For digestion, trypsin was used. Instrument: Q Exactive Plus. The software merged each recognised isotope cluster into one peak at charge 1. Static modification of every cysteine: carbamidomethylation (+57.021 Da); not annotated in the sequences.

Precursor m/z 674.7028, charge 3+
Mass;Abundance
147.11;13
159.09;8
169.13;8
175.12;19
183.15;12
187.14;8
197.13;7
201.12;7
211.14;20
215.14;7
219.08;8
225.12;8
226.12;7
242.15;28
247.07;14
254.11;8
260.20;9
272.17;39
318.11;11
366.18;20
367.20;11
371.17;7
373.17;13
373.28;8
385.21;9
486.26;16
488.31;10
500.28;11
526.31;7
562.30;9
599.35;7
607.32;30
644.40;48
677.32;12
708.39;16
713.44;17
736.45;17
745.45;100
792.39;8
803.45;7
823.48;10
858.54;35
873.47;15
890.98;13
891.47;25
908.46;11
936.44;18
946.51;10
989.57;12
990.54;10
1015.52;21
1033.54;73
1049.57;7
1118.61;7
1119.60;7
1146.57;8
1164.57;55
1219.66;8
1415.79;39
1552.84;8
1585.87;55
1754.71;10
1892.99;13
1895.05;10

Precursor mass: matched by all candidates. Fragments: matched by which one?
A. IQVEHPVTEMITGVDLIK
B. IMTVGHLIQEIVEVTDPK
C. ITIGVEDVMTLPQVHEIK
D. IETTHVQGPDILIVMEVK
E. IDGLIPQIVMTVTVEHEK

Final answer: A, IQVEHPVTEMITGVDLIK. b and y ions matched: 20 for A, 1 for B, 3 for C, 1 for D and 1 for E.

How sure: firm
Peak assignments:
mz,ion
147.11,y(1)
169.13,internal PV-CO
187.14,y(3)^2
197.13,internal PV
201.12,internal VT
215.14,internal IT
225.12,b(2)-NH3
242.15,b(2)
260.20,y(2)
366.18,internal VEH
373.17,internal TGVD
373.28,y(3)
385.21,internal GVDL
488.31,y(4)
607.32,b(5)
644.40,y(6)
708.39,y(13)^2
745.45,y(7)
803.45,b(7)
858.54,y(8)
890.98,y(16)^2
989.57,y(9)
1015.52,b(9)-H2O
1033.54,b(9)
1118.61,y(10)
1146.57,b(10)-H2O
1164.57,b(10)
1219.66,y(11)
1415.79,y(13)
1552.84,y(14)